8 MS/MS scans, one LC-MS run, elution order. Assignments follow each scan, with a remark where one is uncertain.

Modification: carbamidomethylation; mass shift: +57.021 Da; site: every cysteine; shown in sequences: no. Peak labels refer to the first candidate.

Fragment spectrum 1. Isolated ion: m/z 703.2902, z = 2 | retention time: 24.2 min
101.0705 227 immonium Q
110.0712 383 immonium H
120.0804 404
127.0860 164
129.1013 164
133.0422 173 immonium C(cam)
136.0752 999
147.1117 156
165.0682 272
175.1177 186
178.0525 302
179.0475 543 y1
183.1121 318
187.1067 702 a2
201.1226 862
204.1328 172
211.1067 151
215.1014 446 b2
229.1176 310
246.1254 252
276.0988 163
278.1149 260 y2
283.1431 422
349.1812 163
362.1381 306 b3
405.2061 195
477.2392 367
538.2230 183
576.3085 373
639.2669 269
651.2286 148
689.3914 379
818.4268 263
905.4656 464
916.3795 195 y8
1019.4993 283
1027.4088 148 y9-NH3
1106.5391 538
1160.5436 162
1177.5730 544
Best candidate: DVM[Oxidation]QGTDEHVVC
Confidence in the match: 85%
Other possibilities: anything else (15%)
Modified residues: oxidation on M3
Elemental formula: C55H88N16O23S2
Share of listed intensity explained: 26%
Bonds covered: 5 of 11
Termini: one end was not made by the enzyme
Order not fixed by the main ion series: D1-V2, G5-V10

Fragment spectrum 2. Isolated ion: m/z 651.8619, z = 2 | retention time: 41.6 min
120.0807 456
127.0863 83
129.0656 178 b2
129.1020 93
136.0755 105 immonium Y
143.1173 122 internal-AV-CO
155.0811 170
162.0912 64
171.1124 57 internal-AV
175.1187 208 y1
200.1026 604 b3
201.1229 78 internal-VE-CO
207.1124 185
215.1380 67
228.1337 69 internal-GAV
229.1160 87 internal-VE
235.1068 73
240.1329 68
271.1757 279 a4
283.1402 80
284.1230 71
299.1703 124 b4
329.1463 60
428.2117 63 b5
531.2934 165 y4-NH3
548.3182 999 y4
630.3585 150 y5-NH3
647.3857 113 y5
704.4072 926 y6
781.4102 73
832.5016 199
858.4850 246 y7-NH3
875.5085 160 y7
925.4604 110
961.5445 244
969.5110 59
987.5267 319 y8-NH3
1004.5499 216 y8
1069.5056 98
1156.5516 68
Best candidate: AGAVEK[Carbamyl]GVPLYR
Confidence in the match: 90%
Modified residues: carbamylation on K6
Elemental formula: C58H95N17O17
Share of listed intensity explained: 69%
Bonds covered: 8 of 11
Order not fixed by the main ion series: A1-G2, P9-Y11

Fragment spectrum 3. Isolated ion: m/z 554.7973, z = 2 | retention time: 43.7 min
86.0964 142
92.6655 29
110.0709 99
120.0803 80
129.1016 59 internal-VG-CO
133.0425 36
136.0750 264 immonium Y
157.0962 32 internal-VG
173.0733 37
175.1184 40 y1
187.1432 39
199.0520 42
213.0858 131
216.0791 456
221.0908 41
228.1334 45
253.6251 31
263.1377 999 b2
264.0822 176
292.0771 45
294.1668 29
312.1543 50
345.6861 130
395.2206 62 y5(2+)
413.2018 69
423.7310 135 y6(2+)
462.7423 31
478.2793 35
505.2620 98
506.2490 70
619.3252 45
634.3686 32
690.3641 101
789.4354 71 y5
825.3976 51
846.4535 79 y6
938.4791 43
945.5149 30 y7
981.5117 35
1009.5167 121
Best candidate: YVGWK[Carbamyl]KER
Confidence in the match: 50%
Other possibilities: YVGWKK[Carbamyl]ER (35%); anything else (15%)

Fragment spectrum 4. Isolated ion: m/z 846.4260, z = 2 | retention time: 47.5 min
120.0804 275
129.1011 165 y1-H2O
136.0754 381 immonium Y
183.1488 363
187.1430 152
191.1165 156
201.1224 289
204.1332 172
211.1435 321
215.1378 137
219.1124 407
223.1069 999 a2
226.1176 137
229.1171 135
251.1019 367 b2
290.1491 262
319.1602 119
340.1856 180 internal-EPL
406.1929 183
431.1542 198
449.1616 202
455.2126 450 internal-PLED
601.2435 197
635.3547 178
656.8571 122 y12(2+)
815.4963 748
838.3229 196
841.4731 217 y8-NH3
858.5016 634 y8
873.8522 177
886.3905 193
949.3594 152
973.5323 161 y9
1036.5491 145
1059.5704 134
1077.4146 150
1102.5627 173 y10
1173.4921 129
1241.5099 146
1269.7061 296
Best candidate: SYEPLEDPGVK[Carbamyl]SVTK
Confidence in the match: 30%
Other possibilities: SYEPLEDPGVKSVTK[Carbamyl] (5%); anything else (65%)

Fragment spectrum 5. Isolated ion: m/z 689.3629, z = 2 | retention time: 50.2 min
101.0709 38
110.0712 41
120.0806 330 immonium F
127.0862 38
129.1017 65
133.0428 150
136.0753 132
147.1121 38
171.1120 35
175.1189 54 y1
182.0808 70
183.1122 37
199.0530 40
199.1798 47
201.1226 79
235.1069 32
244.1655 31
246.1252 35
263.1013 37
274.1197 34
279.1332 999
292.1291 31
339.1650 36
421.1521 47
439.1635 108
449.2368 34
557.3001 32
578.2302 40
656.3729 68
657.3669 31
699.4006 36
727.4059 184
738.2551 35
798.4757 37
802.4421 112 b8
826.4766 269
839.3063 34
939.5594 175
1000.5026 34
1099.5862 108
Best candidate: KGEVGFLAEDRR picked at isotope +1
Confidence in the match: 40%
Other possibilities: anything else (60%)

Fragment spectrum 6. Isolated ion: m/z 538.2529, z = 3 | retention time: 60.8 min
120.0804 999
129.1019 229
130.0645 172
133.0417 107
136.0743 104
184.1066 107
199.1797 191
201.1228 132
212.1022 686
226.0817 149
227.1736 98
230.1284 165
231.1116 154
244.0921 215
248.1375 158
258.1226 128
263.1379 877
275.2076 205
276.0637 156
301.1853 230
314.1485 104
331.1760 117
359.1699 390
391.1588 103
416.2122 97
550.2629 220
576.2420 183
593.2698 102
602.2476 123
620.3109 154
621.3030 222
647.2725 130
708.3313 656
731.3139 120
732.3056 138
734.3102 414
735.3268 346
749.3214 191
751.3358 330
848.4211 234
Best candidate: unknown

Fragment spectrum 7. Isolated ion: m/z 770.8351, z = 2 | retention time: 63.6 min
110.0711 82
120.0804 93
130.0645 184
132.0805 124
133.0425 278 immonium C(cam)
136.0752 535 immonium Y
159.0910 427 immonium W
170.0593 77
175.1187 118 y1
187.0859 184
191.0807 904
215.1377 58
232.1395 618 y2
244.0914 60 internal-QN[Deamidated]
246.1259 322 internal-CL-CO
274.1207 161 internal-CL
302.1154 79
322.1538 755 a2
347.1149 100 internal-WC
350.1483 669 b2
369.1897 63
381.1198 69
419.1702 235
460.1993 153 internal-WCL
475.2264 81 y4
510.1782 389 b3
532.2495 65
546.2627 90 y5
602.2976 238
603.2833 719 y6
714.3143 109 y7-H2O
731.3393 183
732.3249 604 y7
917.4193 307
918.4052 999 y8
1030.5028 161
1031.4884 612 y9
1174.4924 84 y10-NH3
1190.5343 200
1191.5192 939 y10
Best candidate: YWCLWEGAQN[Deamidated]GR
Confidence in the match: 98%
Modified residues: deamidation on N10
Elemental formula: C69H93N19O20S
Share of listed intensity explained: 73%
Bonds covered: 9 of 11
Order not fixed by the main ion series: Y1-W2, Q9-N10

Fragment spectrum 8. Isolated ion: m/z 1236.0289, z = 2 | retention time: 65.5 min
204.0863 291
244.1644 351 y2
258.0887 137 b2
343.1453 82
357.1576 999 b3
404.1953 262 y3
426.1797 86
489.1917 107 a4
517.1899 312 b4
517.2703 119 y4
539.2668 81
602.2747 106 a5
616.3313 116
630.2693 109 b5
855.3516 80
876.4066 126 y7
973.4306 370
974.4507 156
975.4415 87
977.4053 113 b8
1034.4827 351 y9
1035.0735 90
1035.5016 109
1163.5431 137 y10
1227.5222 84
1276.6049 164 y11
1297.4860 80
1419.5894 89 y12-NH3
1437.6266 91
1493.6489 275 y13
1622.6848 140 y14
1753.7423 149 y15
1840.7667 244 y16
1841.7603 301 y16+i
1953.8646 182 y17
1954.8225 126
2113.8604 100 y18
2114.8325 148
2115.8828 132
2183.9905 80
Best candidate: CPVCLSMEGCLEGTTEEICPK picked at isotope +1
Confidence in the match: 99%
Modified residues: only the fixed ones
Elemental formula: C99H164N26O37S5
Share of listed intensity explained: 68%
Bonds covered: 14 of 20
Order not fixed by the main ion series: C1-P2, G9-C10, G13-T14, T15-E17, P20-K21

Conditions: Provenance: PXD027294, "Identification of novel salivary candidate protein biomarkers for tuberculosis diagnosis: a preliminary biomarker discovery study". Taxon: Homo sapiens. Sample details: material: saliva. Proteolysis: trypsin. Instrument: Q Exactive, HCD.